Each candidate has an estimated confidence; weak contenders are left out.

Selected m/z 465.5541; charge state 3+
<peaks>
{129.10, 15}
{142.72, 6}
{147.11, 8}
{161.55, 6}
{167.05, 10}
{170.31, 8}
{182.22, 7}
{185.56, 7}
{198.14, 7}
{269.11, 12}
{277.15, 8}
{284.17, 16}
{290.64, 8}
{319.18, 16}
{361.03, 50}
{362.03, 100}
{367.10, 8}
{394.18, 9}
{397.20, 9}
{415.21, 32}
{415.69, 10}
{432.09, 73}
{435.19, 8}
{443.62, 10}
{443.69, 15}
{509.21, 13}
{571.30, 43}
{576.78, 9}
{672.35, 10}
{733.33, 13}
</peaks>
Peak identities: 147.11: y_1, 284.17: y_2, 415.21: y_3, 571.30: y_5, 672.35: y_6, 576.78: y_10(2+), 509.21: b_4, 129.10: y_1-18, 397.20: y_3-18
Sequence: NQHEVDTGVMHK
Chance of being right: 99%
Alternatives: none found
Mods: none
Explained intensity: 28%
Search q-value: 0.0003
Source protein: Shootin-1-like (LOC113494772, A0A7E5VL72)
Location: 141-152
Protein's organism: Trichoplusia ni
Precursor neutral mass: 1393.640 Da

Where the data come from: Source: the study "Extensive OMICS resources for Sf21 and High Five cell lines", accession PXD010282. Organisms in this study: Spodoptera frugiperda and Trichoplusia ni. Sample conditions: strain: High Five; material: cells; extract: tryptic peptides, high pH reversed-phase prefractionated; method: MaxQuant Andromeda peak list, HCD FTMS. Proteins were subjected to digestion with trypsin. Peaks come from MaxQuant's processed lists, in which most multiply charged fragments are given as 1+.